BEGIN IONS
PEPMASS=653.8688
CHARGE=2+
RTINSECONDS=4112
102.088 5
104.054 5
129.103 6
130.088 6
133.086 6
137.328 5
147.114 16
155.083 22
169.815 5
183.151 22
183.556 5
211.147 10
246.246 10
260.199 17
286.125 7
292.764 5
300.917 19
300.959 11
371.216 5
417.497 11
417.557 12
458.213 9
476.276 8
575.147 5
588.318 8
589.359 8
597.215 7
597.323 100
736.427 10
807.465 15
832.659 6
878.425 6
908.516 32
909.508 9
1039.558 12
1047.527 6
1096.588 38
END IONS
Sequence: LPGMTAFLSEIK [very strong]
Molecular formula: C60H99N13O17S
Calculated mass: 1305.7003 Da
Mass error: +17.4 ppm
Explained intensity: 73%
Bonds covered: 10 of 11
Measured neutral mass: 1305.723 Da
Specificity: one end was not made by the enzyme
Peak labels:
imm(M): 104.054
y1-H2O: 129.103
y1-NH3: 130.088
y1: 147.114
internal PG: 155.083
a2: 183.151
b2: 211.147
y2: 260.199
internal PGM: 286.125
internal PGMTA: 458.213
y4: 476.276
y11-H2O²⁺: 588.318
y5: 589.359
y11²⁺: 597.323
y6: 736.427
y7: 807.465
y8: 908.516
y9: 1039.558
b10: 1047.527
y10: 1096.588

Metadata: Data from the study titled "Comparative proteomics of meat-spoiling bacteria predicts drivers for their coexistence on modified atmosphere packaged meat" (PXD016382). Experimental condition: material: bacterial cells; medium: meat simulation medium; time: exponential growth phase. For digestion, trypsin was used. MS/MS on Q Exactive HF-X, fragmentation by HCD.